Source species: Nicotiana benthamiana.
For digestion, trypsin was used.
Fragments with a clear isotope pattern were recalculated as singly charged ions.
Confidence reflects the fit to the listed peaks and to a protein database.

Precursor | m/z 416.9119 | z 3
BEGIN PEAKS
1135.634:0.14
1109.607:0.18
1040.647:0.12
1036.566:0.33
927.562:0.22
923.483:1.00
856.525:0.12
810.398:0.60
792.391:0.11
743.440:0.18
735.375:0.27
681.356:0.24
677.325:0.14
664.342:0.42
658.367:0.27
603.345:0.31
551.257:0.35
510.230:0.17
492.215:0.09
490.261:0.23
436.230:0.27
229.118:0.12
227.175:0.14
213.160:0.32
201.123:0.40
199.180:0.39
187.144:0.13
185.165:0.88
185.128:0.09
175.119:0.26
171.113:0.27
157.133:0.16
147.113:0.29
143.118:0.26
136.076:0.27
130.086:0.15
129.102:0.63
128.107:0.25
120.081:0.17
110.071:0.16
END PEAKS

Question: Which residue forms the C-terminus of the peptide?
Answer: That is lysine (K).

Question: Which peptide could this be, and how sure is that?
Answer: IVILEYNKEK
How sure: very strong, 99%

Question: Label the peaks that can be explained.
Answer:
| m/z | ion |
|---|---|
| 129.10 | y1-H2O |
| 130.09 | y1-NH3 |
| 136.08 | immonium Y |
| 147.11 | y1 |
| 185.17 | a2 |
| 199.18 | int(IL-CO) |
| 213.16 | b2 |
| 227.18 | int(IL) |
| 681.36 | y5 |
| 792.39 | y6-H2O |
| 810.40 | y6 |
| 923.48 | y7 |
| 1036.57 | y8 |
| 1135.63 | y9 |

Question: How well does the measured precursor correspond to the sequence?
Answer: That is an error of +1.1 ppm, since the calculated m/z is 416.9115.

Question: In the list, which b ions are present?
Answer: b2.